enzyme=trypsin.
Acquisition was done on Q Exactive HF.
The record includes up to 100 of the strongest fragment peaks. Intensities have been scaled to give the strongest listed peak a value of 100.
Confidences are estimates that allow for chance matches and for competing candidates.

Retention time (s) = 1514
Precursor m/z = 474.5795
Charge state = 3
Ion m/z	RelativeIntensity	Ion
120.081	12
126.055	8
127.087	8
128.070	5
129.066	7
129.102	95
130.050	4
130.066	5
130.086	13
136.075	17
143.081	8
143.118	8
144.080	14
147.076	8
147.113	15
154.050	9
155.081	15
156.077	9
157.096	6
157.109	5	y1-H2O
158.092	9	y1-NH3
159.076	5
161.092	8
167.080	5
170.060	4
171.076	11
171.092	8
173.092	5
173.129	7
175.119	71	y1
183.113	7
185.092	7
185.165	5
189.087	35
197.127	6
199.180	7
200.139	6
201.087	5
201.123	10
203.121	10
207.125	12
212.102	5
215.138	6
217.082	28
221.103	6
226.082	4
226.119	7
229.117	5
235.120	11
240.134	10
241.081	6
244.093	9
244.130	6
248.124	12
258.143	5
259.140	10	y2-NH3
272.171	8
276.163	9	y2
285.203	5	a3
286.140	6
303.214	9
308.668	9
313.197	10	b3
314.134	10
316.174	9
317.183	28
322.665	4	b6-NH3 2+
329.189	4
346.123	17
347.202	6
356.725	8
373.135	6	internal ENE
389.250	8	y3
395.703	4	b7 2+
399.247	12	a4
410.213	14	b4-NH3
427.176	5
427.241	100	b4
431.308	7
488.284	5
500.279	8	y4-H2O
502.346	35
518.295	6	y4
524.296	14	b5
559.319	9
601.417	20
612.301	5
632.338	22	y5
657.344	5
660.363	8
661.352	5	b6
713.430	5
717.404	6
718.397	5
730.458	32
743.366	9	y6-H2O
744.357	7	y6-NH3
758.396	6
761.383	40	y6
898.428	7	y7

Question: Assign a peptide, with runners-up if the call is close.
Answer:
- RGVNPHENEITR - confident, 99%

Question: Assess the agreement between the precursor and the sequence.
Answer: Taking 474.5797 as the calculated m/z, the error equals -0.3 ppm.

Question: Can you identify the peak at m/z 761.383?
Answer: m/z 761.383 is identified as y6, representing the last 6 residues (ENEITR), charge 1+.

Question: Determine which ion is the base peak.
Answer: Assignment for m/z 427.241: b4, i.e. the first 4 residues (RGVN), charge 1+.

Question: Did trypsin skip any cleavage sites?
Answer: The missed-cleavage count is 1, with no cut after R1.